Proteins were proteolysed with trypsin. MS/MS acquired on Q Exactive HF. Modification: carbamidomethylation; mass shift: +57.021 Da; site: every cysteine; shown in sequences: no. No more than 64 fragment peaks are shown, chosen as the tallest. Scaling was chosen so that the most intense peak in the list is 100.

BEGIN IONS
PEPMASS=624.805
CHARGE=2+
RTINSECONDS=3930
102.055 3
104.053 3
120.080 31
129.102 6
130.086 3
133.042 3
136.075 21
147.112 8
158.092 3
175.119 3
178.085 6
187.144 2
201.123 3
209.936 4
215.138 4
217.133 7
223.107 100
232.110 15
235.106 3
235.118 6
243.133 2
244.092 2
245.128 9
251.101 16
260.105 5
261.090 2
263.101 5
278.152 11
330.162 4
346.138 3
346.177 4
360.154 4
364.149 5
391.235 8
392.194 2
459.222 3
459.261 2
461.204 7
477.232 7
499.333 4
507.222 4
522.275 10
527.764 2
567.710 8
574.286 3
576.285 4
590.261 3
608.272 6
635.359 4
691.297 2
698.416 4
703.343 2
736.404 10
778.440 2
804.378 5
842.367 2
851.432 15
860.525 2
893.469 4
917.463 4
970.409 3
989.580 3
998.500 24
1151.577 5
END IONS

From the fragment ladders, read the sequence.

The precursor's neutral mass is 1247.595 Da, given m/z 624.805 and charge 2+.

y series from the C-terminal end, starting value H2O + H+ (19.018):
y1 147.112: +128.094 = K
y2 278.152: +131.040 = M
y3 391.235: +113.083 = L/I
y4 522.275: +131.040 = M
y5 635.359: +113.084 = L/I
y6 736.404: +101.045 = T
y7 851.432: +115.028 = D
y8 998.500: +147.068 = F
Last y ion to whole peptide (MH+): 250.10 = perhaps S + Y (order unknown)

These steps get as far as <250.10>FDTLMLMK, leaving the gaps open. Any L could be I.

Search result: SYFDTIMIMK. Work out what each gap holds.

SY weighs 250.095, for the gap of 250.10.
Whole peptide: calculated 1247.593 Da, measured 1247.595.

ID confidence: 0.99
Fragment matches: 223.107 a2, 120.080 imm(F), 998.500 y8, 136.075 imm(Y), 251.101 b2, 851.432 y7, 278.152 y2, 522.275 y4, 736.404 y6, 391.235 y3, 147.112 y1, 477.232 int. FDTI, 461.204 int. DTIM, 129.102 y1-H2O, 364.149 int. FDT, 263.101 int. FD, 330.162 int. DTI, 215.138 int. TI, 346.177 int. TIM, 635.359 y5, 104.053 imm(M), 235.106 int. FD-CO, 130.086 y1-NH3, 346.138 int. FDT-H2O, 187.144 int. TI-CO, 459.261 int. TIMI